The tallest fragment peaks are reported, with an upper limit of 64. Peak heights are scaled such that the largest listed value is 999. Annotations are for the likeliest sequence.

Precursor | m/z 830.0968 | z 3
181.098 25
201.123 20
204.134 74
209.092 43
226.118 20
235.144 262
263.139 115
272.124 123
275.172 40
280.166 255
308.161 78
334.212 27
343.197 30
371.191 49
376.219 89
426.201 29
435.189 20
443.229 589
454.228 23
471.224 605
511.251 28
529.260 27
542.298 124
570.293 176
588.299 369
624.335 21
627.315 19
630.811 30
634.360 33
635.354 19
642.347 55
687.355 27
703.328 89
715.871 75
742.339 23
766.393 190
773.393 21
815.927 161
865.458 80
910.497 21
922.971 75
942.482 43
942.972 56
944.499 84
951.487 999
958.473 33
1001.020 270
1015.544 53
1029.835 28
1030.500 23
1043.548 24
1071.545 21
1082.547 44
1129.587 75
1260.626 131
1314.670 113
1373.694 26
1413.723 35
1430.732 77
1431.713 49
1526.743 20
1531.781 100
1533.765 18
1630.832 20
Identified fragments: 201.123 -> int. VT | 204.134 -> y2 | 209.092 -> b2-NH3 | 226.118 -> b2 | 235.144 -> int. VY-CO | 263.139 -> int. VY | 272.124 -> int. VGD | 275.172 -> y3 | 308.161 -> b3-NH3 | 371.191 -> int. VGDV | 376.219 -> y4 | 435.189 -> int. YVGD | 471.224 -> b4-NH3 | 570.293 -> b5-NH3 | 588.299 -> y6 | 627.315 -> b6-NH3 | 630.811 -> y12++ | 687.355 -> y13++ | 703.328 -> y7 | 715.871 -> y14++ | 742.339 -> b7-NH3 | 766.393 -> y15++ | 815.927 -> y16++ | 865.458 -> y17++ | 922.971 -> y18++ | 942.482 -> b18-NH3++ | 942.972 -> y19-NH3++ | 944.499 -> y9 | 951.487 -> y19++ | 1001.020 -> y20++ | 1015.544 -> y10 | 1082.547 -> y21++ | 1129.587 -> y11 | 1260.626 -> y12 | 1373.694 -> y13 | 1413.723 -> y14-NH3 | 1430.732 -> y14 | 1531.781 -> y15 | 1630.832 -> y16
Best hit: QPVYVGDVVTGIMNAIKDPDTAGK
Estimated confidence: very strong, 99%
Lower-ranked matches: n/a
Theoretical neutral mass: 2487.2679 Da | Share of listed intensity explained: 75% | Bond coverage: 19 of 23 | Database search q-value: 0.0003 | Protein match: NADH dehydrogenase [ubiquinone] 1 alpha subcomplex subunit 9, mitochondrial (PSYICH_LOCUS11014, A0A9P0GI26) | Location: 248-271 | Organism: Psylliodes chrysocephalus | Observed mass: 2487.269 Da | Order not fixed by the main ion series: Q1-P2, I16-K17, P19-D20, G23-K24

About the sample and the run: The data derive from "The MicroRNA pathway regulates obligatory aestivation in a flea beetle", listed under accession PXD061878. Species sampled: Psylliodes chrysocephalus. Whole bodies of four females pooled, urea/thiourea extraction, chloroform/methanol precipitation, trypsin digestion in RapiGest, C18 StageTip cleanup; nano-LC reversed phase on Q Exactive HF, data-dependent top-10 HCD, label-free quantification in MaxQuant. Experimental condition: material: whole body, adult females (pool of 4). Protein cleavage by trypsin. The fragments were produced by HCD.